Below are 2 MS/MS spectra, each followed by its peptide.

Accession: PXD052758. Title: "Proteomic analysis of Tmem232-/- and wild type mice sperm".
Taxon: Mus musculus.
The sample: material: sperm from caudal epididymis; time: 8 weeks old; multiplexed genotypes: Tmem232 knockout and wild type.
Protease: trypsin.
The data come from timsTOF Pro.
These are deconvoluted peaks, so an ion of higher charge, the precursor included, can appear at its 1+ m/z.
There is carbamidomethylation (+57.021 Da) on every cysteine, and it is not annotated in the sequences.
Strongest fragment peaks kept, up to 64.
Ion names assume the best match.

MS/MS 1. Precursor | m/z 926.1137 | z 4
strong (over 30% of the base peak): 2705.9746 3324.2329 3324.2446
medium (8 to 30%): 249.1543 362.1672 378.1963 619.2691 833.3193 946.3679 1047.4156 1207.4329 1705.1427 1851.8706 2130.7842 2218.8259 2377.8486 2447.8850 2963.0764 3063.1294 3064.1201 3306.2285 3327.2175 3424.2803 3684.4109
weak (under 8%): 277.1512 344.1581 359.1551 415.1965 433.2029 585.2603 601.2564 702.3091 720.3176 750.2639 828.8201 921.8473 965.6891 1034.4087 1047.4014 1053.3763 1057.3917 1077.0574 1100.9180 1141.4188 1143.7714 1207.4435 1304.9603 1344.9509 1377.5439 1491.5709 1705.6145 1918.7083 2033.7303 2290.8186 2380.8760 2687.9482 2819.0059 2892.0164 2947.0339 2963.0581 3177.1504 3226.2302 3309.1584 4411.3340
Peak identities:
585.2603	y(5)
946.3679	y(8) +NSC
1047.4156	y(9) +T
1207.4435	y(10) +C
1377.5439	y(12) +GL
1918.7083	y(16)
2033.7303	y(17) +D
2130.7842	y(18) +P
2290.8186	y(19) +C
2377.8486	y(20) +S
1304.9603	y(22)++ +CA
2705.9746	y(23) +P
2892.0164	y(25) +GE
2963.0764	y(26) +A
3064.1201	y(27) +T
3324.2446	y(29) +PY
277.1512	b(2) +LY
378.1963	b(3) +T
1057.3917	y(18)-NH3++
2687.9482	y(23)-H2O
3306.2285	y(29)-H2O
921.8473	p-NH3++++
344.1581	internal YTP-H2O
359.1551	internal TAGE
362.1672	internal YTP
619.2691	internal PYTAGE
Potential peptides: {"LYTPYTAGEPCASCPDHCEDGLCTNSCGHEDK": "99%"}
Modified residues: only the fixed ones; Elemental formula: C149H221N43O58S5; Precursor error: -0.3 ppm; Explained intensity: 51%; Neutral mass: 3700.426 Da

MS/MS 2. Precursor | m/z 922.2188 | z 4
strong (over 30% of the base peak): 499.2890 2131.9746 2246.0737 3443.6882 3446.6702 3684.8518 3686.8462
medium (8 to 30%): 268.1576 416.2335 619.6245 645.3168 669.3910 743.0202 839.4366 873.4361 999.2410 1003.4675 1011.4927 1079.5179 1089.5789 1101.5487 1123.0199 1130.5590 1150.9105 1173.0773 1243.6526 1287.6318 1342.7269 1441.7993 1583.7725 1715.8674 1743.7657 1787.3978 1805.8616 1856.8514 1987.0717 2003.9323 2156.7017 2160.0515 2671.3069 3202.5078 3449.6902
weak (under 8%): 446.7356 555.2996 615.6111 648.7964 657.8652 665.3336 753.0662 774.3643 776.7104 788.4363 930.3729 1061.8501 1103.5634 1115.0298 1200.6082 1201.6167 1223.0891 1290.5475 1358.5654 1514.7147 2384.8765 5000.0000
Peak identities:
499.2890	y(5)
669.3910	y(7) +GI
1583.7725	y(14)
1743.7657	y(15) +C
1856.8514	y(16) +I
619.6245	y(16)+++
2003.9323	y(17) +F
2131.9746	y(18) +Q
1123.0199	y(19)++ +L
2671.3069	y(23)
1243.6526	b(11)
1342.7269	b(12) +V
1441.7993	b(13) +V
788.4363	y(8)-H2O
Potential peptides: {"IKPLGFTEEVEVVLQFICKCNCQSHGIPASPK": "90%"}
Modified residues: only the fixed ones; Elemental formula: C163H261N43O48S3; Precursor error: -0.1 ppm; Explained intensity: 26%; Neutral mass: 3684.846 Da